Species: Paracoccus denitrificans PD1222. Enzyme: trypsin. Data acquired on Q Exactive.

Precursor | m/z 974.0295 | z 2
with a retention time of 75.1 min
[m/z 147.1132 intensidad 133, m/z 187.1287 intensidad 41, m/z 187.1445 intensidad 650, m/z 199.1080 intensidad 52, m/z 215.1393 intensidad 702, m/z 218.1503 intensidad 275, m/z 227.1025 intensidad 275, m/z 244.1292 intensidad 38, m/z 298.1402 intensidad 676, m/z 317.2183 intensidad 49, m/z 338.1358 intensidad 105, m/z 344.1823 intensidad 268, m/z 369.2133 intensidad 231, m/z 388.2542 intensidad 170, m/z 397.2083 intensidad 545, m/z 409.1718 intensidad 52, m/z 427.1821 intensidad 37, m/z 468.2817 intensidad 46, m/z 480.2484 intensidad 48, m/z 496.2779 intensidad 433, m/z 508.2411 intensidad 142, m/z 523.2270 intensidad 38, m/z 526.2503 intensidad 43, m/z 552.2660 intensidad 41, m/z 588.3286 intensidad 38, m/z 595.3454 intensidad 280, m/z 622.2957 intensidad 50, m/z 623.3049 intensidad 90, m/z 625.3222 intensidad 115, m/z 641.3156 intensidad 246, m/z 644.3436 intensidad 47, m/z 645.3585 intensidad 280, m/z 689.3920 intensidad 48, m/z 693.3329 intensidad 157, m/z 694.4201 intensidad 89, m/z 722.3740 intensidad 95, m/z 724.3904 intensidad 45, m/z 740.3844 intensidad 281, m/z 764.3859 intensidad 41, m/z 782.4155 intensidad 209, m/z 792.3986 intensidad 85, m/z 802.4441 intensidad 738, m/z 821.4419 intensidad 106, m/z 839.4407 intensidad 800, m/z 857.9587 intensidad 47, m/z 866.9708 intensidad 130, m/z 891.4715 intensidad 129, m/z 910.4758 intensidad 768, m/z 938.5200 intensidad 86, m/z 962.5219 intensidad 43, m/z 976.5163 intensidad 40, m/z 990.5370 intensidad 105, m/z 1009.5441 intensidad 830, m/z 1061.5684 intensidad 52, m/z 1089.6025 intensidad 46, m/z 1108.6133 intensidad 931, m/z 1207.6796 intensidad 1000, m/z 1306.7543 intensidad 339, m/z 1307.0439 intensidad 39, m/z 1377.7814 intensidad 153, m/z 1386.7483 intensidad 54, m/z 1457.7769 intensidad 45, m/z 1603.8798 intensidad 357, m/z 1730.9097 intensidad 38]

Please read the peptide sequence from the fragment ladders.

The precursor, m/z 974.0295 with charge state 2+, has neutral mass 1946.044 Da.

We read the y series from the C-terminus, starting from water plus a proton (19.018):
y1 147.1132: +128.0954 = K
y2 218.1503: +71.0371 = A
y3 317.2183: +99.0680 = V
y4 388.2542: +71.0359 = A
y6 588.3286: +200.0744 = a gap that may be A + E (this step gives no order)
y7 645.3585: +57.0299 = G
y8 782.4155: +137.0570 = H
y? 910.4758: +128.0603 = a gap that may be Q, or A + G (this step gives no order)
y? 1009.5441: +99.0683 = V
y? 1207.6796: +198.1355 = perhaps V + V
y? 1306.7543: +99.0747 = V
y? 1377.7814: +71.0271 = A
y? 1603.8798: +226.0984 = a gap that may be E + P (this step gives no order)
Delta (MH+ - last y): 343.17 = a stretch that the mass alone does not identify

From the N-terminus, the b series, with one proton (1.007) as its origin:
b2 215.1393: +214.1320 = a gap that may be L/I + T (this step gives no order)
b3 344.1823: +129.0430 = E
b? 641.3156: +297.1333 = a stretch that the mass alone does not identify
b? 740.3844: +99.0688 = V
b? 938.5200: +198.1356 = perhaps V + V

These steps get as far as [214.1320 Da]E[226.0984 Da]AV[198.1356 Da]V[128.0603 Da]HG[200.0744 Da]AVAK, leaving the gaps open.

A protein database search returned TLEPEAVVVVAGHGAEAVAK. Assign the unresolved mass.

TL weighs 214.132, for the gap of 214.1320.
PE weighs 226.095, for the gap of 226.0984.
VV weighs 198.137, for the gap of 198.1356.
AG weighs 128.059, for the gap of 128.0603.
AE weighs 200.080, for the gap of 200.0744.
Whole peptide: calculated 1946.047 Da, measured 1946.044.

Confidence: 99%
Fragment assignments: 147.1132 = y1, 218.1503 = y2, 317.2183 = y3, 388.2542 = y4, 588.3286 = y6, 645.3585 = y7, 782.4155 = y8, 910.4758 = y10, 1009.5441 = y11, 1207.6796 = y13, 1306.7543 = y14, 1377.7814 = y15, 689.3920 = y15++, 1603.8798 = y17, 802.4441 = y17++, 866.9708 = y18++, 215.1393 = b2, 344.1823 = b3, 641.3156 = b6, 740.3844 = b7, 938.5200 = b9, 595.3454 = y13-H2O++, 857.9587 = y18-H2O++, 552.2660 = b5-H2O, 623.3049 = b6-H2O, 722.3740 = b7-H2O, 821.4419 = b8-H2O, 187.1445 = a2, 199.1080 = int EP-CO, 227.1025 = int EP, 298.1402 = int PEA, 397.2083 = int PEAV, 427.1821 = int EPEA, 496.2779 = int PEAVV